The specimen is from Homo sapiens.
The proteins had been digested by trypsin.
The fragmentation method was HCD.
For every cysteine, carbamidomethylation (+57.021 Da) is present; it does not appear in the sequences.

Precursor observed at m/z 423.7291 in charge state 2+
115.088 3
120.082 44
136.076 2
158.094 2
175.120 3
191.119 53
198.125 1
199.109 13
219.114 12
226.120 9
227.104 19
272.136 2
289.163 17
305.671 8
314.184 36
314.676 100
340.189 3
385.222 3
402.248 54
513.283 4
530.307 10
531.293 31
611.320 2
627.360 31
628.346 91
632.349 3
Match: AFPQ(deam)LGGR (prob. 99%)
PTMs: deamidation on Q4
Molecular formula: C38H59N11O11
Precursor error: +4.8 ppm
Bond coverage: 5 of 7
Protein: Protein HEXIM1 (HEXIM1, O94992)
Protein positions: 51-58
Assignments:
115.088 3 n/a
120.082 44 imm(F)
136.076 2 n/a
158.094 2 y(1)-NH3
175.120 3 y(1)
191.119 53 a(2)
198.125 1 n/a
199.109 13 internal-PQ(deam)-CO
219.114 12 b(2)
226.120 9 n/a
227.104 19 internal-PQ(deam)
272.136 2 y(3)-NH3
289.163 17 y(3)
305.671 8 n/a
314.184 36 n/a
314.676 100 y(6)^2+
340.189 3 internal-PQ(deam)L
385.222 3 y(4)-NH3
402.248 54 y(4)
513.283 4 n/a
530.307 10 n/a
531.293 31 y(5)
611.320 2 y(6)-NH3
627.360 31 n/a
628.346 91 y(6)
632.349 3 n/a